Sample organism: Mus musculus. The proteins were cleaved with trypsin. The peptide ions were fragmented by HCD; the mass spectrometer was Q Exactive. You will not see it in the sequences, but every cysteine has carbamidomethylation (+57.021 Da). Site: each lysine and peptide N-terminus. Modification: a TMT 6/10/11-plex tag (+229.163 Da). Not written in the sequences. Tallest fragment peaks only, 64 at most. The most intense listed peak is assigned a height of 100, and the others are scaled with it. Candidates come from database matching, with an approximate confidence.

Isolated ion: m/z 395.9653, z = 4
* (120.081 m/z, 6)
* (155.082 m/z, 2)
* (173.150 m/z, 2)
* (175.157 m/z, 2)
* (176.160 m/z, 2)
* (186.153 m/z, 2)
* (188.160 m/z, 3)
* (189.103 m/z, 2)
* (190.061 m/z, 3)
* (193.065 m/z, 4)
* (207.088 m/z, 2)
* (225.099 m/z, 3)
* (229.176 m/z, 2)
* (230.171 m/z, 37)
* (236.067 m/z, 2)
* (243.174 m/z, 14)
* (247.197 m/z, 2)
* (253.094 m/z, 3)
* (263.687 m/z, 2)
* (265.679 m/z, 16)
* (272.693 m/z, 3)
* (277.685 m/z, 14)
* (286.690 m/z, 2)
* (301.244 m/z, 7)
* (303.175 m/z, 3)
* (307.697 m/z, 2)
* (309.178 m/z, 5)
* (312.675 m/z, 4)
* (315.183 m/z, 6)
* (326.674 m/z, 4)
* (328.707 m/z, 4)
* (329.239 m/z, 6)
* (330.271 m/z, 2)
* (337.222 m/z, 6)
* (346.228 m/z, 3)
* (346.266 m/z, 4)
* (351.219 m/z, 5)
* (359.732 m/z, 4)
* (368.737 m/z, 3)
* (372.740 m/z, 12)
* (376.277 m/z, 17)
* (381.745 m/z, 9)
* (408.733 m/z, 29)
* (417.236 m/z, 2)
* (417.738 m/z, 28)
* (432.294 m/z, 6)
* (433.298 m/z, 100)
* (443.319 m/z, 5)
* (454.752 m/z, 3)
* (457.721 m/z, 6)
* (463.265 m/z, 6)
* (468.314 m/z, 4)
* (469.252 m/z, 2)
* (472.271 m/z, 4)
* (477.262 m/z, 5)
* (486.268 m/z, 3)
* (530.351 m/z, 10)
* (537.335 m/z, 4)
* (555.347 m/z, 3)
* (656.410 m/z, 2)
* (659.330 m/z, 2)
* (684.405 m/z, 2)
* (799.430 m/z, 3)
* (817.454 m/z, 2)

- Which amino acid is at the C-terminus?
  K (lysine).

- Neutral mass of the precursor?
  Result 1579.832 Da; calc: (m/z − 1.00728) × 4.

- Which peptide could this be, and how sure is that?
  VRS(+79.97)FDHPGK
Match probability: 0.99

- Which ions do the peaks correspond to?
  120.081 [immonium F]; 155.082 [internal PG]; 225.099 [internal DH-CO]; 230.171 [tag ion]; 243.174 [b2 2+]; 253.094 [internal DH]; 265.679 [y3 2+]; 277.685 [b3-H3PO4 2+]; 301.244 [a1]; 326.674 [b3 2+]; 329.239 [b1]; 351.219 [b4-H3PO4 2+]; 376.277 [y1]; 408.733 [b5-H3PO4 2+]; 433.298 [y2]; 457.721 [b5 2+]; 468.314 [b2-NH3]; 477.262 [b6-H3PO4 2+]; 530.351 [y3]

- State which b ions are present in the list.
  b1, b2, b3 and b5.